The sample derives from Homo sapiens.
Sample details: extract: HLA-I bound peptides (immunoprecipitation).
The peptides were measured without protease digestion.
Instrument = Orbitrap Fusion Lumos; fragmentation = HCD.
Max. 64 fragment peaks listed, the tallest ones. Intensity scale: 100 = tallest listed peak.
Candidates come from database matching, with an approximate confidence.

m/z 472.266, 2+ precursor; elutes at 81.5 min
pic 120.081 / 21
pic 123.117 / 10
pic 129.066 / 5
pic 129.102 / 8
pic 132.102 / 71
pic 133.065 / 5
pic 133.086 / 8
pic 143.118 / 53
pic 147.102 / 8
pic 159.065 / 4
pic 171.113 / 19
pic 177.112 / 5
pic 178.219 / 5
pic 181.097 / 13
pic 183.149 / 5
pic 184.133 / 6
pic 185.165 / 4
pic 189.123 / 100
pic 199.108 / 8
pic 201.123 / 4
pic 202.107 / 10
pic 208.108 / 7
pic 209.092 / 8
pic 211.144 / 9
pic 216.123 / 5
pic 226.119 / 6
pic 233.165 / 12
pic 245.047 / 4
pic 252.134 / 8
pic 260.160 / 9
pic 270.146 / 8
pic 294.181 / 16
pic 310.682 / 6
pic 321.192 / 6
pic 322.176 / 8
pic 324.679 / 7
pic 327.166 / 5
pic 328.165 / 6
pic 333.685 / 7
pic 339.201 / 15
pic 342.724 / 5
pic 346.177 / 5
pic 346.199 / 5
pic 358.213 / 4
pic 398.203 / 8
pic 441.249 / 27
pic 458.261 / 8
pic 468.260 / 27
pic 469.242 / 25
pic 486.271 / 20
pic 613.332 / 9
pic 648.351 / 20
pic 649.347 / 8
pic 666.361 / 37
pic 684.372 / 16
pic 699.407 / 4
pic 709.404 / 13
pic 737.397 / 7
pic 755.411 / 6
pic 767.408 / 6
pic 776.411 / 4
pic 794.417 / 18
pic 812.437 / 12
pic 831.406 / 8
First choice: QPLFPTAGL
Confidence in the match: 0.99
Calculated mass: 942.5175 Da; Bonds covered: 6 of 8; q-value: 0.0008; Neutral mass: 942.517 Da; Residues the ladder does not order: Q1-P2, P5-T6
Assignments:
y1	132.102
y2	189.123
y3	260.160
y5	458.261
b2	226.119
b3	339.201
b4	486.271
b6	684.372
b7	755.411
b8	812.437
y2-H2O	171.113
b2-H2O	208.108
b2-NH3	209.092
b3-H2O	321.192
b3-NH3	322.176
b4-H2O	468.260
b4-NH3	469.242
b6-H2O	666.361
b7-H2O	737.397
b8-H2O	794.417
AG internal	129.066
PT-H2O internal	181.097
PL-CO internal	183.149
PT internal	199.108
PL internal	211.144
PTA-H2O internal	252.134
PTA internal	270.146
PTAG internal	327.166
FPT-H2O internal	328.165
FPT internal	346.177
PLF internal	358.213
Imm-F	120.081